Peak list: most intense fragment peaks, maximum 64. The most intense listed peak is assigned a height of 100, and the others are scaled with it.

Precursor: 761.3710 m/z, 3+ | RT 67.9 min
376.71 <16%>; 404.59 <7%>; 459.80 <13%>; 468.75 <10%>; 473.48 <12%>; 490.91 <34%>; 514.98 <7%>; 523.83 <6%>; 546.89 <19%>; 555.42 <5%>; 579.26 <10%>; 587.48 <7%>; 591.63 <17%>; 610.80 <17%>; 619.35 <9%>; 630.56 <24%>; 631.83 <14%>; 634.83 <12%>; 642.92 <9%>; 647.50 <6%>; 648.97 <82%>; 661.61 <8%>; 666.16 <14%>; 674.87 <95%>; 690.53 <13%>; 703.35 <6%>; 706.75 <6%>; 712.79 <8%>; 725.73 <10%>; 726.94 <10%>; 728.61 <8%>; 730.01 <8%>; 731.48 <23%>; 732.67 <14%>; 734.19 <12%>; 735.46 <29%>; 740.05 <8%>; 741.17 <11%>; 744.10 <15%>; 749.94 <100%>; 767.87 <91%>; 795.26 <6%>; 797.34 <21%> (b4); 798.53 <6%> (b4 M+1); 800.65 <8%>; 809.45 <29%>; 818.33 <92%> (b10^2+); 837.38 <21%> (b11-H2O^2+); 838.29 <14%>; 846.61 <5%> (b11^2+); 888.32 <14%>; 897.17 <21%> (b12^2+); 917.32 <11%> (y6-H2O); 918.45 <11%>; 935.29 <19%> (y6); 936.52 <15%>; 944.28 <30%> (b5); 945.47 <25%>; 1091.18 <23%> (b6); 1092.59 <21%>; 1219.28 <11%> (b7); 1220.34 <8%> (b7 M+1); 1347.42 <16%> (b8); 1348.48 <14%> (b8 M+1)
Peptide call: (tmt)-EM(ox)QYFM(ox)QQWTGTNK(tmt) (secure, 99%)
Share of listed intensity explained: 24% | Bonds covered: 8 of 13 | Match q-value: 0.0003 | Source protein: Microtubule-associated protein 1B (MAP1B, P46821) | Protein positions: 433-446 | Species: Homo sapiens | Precursor neutral mass: 2281.091 Da | Order taken from the database: E1-Y4, W9-T10, N13-K14

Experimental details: Organism(s): Homo sapiens. Sample details: run type: fraction series; material: hiPSC-derived pancreatic endocrine cells and adult pancreatic islets (mixed in TMT pool); extract: basic pH reversed-phase peptide fraction. The enzyme used for digestion was trypsin. Data were collected with CID fragmentation on Orbitrap Fusion. Fragments were measured at unit resolution, so match them within 0.5 m/z.